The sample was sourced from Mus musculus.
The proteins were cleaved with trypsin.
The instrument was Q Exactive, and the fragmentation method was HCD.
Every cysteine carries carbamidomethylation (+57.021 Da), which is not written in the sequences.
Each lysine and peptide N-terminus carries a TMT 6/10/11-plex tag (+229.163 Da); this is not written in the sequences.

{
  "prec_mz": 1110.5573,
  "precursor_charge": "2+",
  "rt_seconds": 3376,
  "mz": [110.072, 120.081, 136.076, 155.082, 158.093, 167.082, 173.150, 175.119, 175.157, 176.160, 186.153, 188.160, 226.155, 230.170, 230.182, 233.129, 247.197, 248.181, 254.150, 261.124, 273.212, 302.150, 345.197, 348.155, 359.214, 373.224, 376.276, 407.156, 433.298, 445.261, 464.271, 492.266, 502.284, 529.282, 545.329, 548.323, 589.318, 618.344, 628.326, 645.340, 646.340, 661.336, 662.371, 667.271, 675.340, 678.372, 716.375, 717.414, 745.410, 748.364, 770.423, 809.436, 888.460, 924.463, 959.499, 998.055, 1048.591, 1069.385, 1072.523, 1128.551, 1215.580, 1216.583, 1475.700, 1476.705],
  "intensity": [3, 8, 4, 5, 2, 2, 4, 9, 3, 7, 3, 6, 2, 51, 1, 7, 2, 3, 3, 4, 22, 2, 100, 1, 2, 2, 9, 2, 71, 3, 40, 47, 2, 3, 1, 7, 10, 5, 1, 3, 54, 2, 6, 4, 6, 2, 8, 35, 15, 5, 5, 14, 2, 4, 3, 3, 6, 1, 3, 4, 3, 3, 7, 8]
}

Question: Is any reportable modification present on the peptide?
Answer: No modifications to list.

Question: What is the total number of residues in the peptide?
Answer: Residues: 16.

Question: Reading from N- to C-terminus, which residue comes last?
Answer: Lysine, K.

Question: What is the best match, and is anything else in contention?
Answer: {"DFPGVPYSGFDFNDGK": "firm"}

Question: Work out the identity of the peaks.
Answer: F immonium = 120.08 | Y immonium = 136.08 | PG internal = 155.08 | intact tag = 230.17 | PY-CO internal = 233.13 | PGV internal = 254.15 | PY internal = 261.12 | FPG internal = 302.15 | b1 = 345.20 | PYS internal = 348.16 | y1 = 376.28 | SGFD internal = 407.16 | y2 = 433.30 | a2 = 464.27 | b2 = 492.27 | y3 = 548.32 | b3 = 589.32 | a4 = 618.34 | b4-H2O = 628.33 | y4-NH3 = 645.34 | b4 = 646.34 | y4 = 662.37 | PYSGFD internal = 667.27 | a5 = 717.41 | b5 = 745.41 | y5 = 809.44 | y6 = 924.46 | y8 = 1128.55 | y9 = 1215.58 | y9 isotope = 1216.58 | y11 = 1475.70 | y11 isotope = 1476.71

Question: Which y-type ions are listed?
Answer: y1, y2, y3, y4, y5, y6, y8, y9 and y11.